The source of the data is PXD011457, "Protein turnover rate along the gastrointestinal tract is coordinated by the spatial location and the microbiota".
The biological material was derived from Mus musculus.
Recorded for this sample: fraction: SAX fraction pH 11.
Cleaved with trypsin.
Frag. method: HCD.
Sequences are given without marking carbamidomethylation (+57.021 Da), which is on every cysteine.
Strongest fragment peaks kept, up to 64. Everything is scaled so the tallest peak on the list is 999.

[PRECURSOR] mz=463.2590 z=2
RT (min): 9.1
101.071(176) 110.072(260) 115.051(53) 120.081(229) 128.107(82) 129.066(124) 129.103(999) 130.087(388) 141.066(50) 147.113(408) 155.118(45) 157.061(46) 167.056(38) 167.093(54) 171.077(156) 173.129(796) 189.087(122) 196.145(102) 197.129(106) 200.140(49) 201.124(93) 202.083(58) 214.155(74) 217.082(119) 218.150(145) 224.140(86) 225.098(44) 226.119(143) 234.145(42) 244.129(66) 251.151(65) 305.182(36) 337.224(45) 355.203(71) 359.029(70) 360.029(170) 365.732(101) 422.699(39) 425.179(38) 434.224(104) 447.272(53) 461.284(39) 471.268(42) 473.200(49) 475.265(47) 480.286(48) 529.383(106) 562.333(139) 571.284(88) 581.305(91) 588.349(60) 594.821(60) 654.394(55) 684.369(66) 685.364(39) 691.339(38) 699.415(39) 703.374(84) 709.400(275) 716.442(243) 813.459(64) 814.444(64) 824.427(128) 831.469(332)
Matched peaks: 129.103 (y1-H2O), 147.113 (y1), 130.087 (y1-NH3), 110.072 (immonium H), 101.071 (a1), 218.150 (y2), 434.224 (y4), 201.124 (y2-NH3), 571.284 (y5), 224.140 (b2-H2O), 214.155 (a2), 684.369 (y6), 200.140 (y2-H2O), 475.265 (b4-NH3), 337.224 (b3-H2O), 691.339 (b6-NH3), 425.179 (internal HSEA)
Top hit: QLLHSEAK
Conf.: 0.99
Monoisotopic mass: 924.5029 Da; Precursor error: +0.6 ppm; Species: Mus musculus; Neutral mass: 924.503 Da